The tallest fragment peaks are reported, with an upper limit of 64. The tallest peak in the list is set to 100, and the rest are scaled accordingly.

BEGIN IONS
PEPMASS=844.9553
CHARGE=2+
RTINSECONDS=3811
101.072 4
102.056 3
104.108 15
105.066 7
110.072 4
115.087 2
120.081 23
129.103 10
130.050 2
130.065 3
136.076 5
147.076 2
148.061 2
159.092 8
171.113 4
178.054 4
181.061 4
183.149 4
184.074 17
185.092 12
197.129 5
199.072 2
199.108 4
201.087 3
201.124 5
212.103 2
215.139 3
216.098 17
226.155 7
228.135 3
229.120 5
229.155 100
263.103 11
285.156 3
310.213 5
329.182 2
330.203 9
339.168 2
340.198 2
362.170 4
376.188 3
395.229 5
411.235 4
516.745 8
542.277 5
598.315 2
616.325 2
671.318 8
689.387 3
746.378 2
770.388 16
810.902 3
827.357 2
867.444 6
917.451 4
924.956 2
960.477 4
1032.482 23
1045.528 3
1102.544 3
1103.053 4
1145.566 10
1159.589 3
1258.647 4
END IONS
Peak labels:
  229.155 y2
  330.203 y3
  212.103 b3
  340.198 b4
  411.235 b5
  542.277 b6
  671.318 b7
  770.388 b8
  917.451 b9
  1032.482 b10
  516.745 b10++
  1145.566 b11
  1258.647 b12
  171.113 internal TP-CO
  197.129 internal LT-H2O
  199.108 internal TP
  201.124 internal EV-CO
  215.139 internal LT
  226.155 internal PK
  229.120 internal EV
  263.103 internal FD
  362.170 internal VFD
  376.188 internal EVF
  102.056 immonium E
  120.081 immonium F
First choice: GGPKAMEVFDLLTTPI - 99%
PTMs: none
Molecular formula: C77H125N17O23S
Precursor mass error: +6.2 ppm
Intensity explained: 59%
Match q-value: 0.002
From protein: WSC domain-containing protein (BOX15_Mlig011934g3, A0A267GHR3)
Location: 206-221
Precursor neutral mass: 1687.896 Da
Stretches of unproven order: G1-P3, P15-I16

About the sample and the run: The sample under study is from Macrostomum lignano. The digesting enzyme was Lys-N. Note that the data were acquired on Q Exactive with HCD fragmentation.